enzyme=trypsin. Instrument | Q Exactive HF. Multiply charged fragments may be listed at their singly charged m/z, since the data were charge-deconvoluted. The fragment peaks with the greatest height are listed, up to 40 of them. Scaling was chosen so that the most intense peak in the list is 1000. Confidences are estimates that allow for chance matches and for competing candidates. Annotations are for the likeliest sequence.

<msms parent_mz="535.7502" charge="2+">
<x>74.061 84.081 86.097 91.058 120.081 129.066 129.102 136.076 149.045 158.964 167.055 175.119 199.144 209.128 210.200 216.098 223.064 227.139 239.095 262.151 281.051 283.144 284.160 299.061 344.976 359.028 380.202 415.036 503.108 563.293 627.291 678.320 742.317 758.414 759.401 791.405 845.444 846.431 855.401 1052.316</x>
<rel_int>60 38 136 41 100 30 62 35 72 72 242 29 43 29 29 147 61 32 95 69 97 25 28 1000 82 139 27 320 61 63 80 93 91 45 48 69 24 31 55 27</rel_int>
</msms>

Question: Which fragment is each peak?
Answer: 175.12 -> y1 +R | 262.15 -> y2 +S | 627.29 -> y5 +AFM[+15.9949] | 742.32 -> y6 +D | 855.40 -> y7 +L | 216.10 -> b2 +TN | 563.29 -> y5-CH4SO | 678.32 -> y6-CH4SO | 791.41 -> y7-CH4SO | 74.06 -> a1 | 86.10 -> L/I immonium | 120.08 -> F immonium

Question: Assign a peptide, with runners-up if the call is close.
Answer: TNLDAFM[+15.9949]SR (99%)

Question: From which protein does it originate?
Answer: Uncharacterized protein (NVIE_012550, A0A060HIZ1), residues 220 to 228.